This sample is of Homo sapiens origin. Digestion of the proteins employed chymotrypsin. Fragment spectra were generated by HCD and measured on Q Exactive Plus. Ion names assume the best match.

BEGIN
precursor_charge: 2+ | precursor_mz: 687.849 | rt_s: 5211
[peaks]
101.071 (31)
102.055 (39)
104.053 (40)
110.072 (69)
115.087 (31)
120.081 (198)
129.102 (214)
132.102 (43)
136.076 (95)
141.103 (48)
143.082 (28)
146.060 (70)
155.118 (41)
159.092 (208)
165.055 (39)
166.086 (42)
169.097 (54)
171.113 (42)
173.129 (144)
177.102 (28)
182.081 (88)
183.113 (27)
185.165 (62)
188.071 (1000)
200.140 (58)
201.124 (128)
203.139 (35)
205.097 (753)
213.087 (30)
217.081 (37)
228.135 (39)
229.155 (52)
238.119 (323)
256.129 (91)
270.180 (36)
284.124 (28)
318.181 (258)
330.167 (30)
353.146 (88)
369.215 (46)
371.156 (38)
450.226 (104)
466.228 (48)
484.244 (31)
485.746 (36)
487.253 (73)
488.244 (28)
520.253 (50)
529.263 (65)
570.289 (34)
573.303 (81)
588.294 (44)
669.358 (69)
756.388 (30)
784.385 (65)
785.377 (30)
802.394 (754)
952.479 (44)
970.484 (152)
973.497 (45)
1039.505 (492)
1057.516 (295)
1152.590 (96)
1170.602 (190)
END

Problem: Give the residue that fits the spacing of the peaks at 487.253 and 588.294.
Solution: Delta = 101.041; match: threonine (T) (residue mass 101.048).

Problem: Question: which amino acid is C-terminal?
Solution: Tryptophan (W).

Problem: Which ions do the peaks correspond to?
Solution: 102.055 is immonium E; 141.103 is int(PA-CO); 159.092 is immonium W; 169.097 is int(PA); 173.129 is int(TV-CO); 183.113 is b2-NH3+; 200.140 is b2+; 201.124 is int(TV); 205.097 is y1+; 213.087 is int(DP); 238.119 is int(PAS-H2O); 256.129 is int(PAS); 284.124 is int(DPA); 318.181 is y2+; 330.167 is int(ETV); 369.215 is int(PASL); 371.156 is int(DPAS); 450.226 is b9++; 485.746 is b10++; 487.253 is b5+; 520.253 is b11-H2O++; 529.263 is b11++; 570.289 is b6-H2O+; 573.303 is y5+; 588.294 is b6+; 669.358 is b7-H2O+; 784.385 is b8-H2O+; 802.394 is b8+; 952.479 is b10-H2O+; 970.484 is b10+; 1039.505 is b11-H2O+; 1057.516 is b11+; 1152.590 is b12-H2O+; 1170.602 is b12+

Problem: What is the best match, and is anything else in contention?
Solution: KASAETVDPASLW
ID confidence: 0.99

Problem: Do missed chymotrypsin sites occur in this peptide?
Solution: 1 missed: after L12.

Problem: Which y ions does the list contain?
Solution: y1, y2 and y5.